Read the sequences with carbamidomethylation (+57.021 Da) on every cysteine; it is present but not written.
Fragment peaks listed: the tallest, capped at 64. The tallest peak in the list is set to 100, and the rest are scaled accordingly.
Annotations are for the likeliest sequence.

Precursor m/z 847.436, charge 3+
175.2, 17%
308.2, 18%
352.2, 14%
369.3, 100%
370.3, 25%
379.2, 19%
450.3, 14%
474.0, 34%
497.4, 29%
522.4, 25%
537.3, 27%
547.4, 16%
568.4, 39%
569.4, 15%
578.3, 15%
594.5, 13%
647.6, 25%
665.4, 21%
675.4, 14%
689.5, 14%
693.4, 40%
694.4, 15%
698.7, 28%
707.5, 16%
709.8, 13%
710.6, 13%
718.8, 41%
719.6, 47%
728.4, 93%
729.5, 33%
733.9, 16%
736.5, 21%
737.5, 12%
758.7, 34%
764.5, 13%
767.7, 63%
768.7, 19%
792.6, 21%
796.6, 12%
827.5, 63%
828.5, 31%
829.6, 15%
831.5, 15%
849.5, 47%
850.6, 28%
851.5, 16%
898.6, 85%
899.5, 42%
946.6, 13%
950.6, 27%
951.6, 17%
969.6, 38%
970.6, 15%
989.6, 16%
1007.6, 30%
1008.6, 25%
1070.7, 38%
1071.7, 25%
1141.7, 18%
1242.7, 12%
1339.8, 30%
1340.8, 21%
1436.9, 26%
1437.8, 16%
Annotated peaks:
* 175.2 = y1
* 352.2 = y3-17
* 369.3 = y3
* 370.3 = y3+i
* 497.4 = y4
* 537.3 = b6
* 568.4 = y5
* 569.4 = y5+i
* 594.5 = b7
* 665.4 = b8
* 718.8 = y14(2+)
* 728.4 = y6
* 729.5 = y6+i
* 736.5 = b9
* 737.5 = b9+i
* 767.7 = y15(2+)
* 827.5 = y7
* 828.5 = y7+i
* 898.6 = y8
* 899.5 = y8+i
* 950.6 = b11
* 969.6 = y9
* 970.6 = y9+i
* 989.6 = b12-18
* 1007.6 = b12
* 1070.7 = y10
* 1071.7 = y10+i
* 1141.7 = y11
* 1242.7 = y12
* 1339.8 = y13
* 1340.8 = y13+i
* 1436.9 = y14
* 1437.8 = y14+i
Candidates, best first:
1. SAPPLAGAADVGPPPTATAAVCAQPPR - almost certain, 99%
PTMs: only the fixed ones | Backbone bonds with an ion: 19 of 26 | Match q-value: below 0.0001 | Neutral mass: 2539.286 Da | Residues whose order the peaks leave open: S1-A6, D10-V11

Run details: The analysed material came from Toxoplasma gondii. Digestion protease: trypsin. Which instrument? Orbitrap Eclipse. Fragment masses are of low resolution, good to about 0.5 m/z.